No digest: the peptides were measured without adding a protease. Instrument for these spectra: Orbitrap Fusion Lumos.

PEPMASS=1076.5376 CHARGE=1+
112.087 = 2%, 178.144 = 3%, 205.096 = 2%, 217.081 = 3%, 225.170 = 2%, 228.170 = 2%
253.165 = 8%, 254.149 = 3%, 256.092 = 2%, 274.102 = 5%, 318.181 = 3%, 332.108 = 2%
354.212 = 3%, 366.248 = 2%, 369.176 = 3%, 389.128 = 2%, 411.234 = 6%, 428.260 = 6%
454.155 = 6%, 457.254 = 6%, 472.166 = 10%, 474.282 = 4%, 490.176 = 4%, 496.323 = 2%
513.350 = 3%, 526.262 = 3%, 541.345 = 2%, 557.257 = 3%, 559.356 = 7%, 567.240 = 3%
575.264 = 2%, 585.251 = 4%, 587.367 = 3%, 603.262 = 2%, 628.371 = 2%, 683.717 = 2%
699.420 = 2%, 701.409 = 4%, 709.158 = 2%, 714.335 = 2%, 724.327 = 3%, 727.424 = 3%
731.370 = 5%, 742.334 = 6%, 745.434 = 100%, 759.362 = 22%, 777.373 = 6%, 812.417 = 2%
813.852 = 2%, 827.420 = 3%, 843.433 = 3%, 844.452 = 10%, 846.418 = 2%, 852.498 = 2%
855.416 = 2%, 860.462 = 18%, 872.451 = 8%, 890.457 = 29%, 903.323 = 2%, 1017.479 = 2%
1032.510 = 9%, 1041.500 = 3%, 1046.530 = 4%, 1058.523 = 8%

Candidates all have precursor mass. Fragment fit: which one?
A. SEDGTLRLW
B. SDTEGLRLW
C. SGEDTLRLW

Final answer: A, SEDGTLRLW.

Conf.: very strong
Peak identities:
112.087 R-NH3 immonium
205.096 y1
217.081 b2
256.092 int DGT-H2O
274.102 int DGT
318.181 y2
332.108 b3
389.128 b4
428.260 int GTLR
472.166 b5-H2O
474.282 y3
490.176 b5
575.264 a6
585.251 b6-H2O
587.367 y4
603.262 b6
727.424 y6-H2O
731.370 a7
742.334 b7-NH3
745.434 y6
759.362 b7
843.433 y7-NH3
844.452 a8
855.416 b8-NH3
860.462 y7
872.451 b8
1058.523 prec-H2O